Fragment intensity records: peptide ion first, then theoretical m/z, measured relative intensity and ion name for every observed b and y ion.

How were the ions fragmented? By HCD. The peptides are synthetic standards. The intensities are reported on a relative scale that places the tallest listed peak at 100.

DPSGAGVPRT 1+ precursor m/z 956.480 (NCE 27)
373.219;1 y3
428.178;1 b5
472.288;1 y4
485.199;1 b6
584.267;3 b7
657.368;1 y7
744.400;1 y8
837.421;1 b9
841.453;100 y9

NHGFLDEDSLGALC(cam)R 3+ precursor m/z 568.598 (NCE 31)
175.119;7 y1
224.620;1 y3^2+
252.109;7 b2
309.131;4 b3
335.150;5 y2
345.192;3 y6^2+
407.180;1 b7^2+
448.234;13 y3
456.199;8 b4
464.693;1 b8^2+
508.209;4 b9^2+
519.271;12 y4
569.283;17 b5
576.292;100 y5
684.310;12 b6
685.323;4 b13^2+
689.376;11 y6
776.408;6 y7
813.353;7 b7
891.435;2 y8
928.380;8 b8
1015.412;15 b9

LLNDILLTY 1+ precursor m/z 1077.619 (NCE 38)
182.081;3 y1
227.175;90 b2
283.129;6 y2
341.218;18 b3
456.245;100 b4
569.329;20 b5
682.413;2 b6

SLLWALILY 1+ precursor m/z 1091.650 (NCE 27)
201.123;6 b2
314.207;14 b3
500.287;14 b4
571.324;59 b5
684.408;100 b6
797.492;49 b7
910.576;14 b8

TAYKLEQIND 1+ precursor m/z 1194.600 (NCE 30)
173.092;12 b2
248.088;6 y2
336.155;35 b3
464.250;36 b4
577.334;100 b5
706.377;75 b6
731.357;5 y6
834.436;57 b7
859.452;26 y7
947.520;42 b8
1022.515;17 y8
1061.563;14 b9

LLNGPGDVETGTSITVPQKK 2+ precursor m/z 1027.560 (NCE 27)
147.113;1 y1
227.175;4 b2
275.208;5 y2
341.218;2 b3
398.240;4 b4
403.266;1 y3
500.319;100 y4
552.314;1 b6
599.388;7 y5
667.341;8 b7
700.435;11 y6
766.409;3 b8
813.519;3 y7
828.944;21 y16^2+
857.455;25 y17^2+
895.452;3 b9
900.551;5 y8
914.476;32 y18^2+
971.018;5 y19^2+
996.500;4 b10
1001.599;3 y9
1058.620;10 y10
1159.668;12 y11
1241.601;1 b13
1288.711;17 y12
1354.685;2 b14
1387.779;10 y13
1455.733;2 b15
1554.801;6 b16
1559.828;2 y15
1656.880;6 y16
1713.902;2 y17
1827.945;1 y18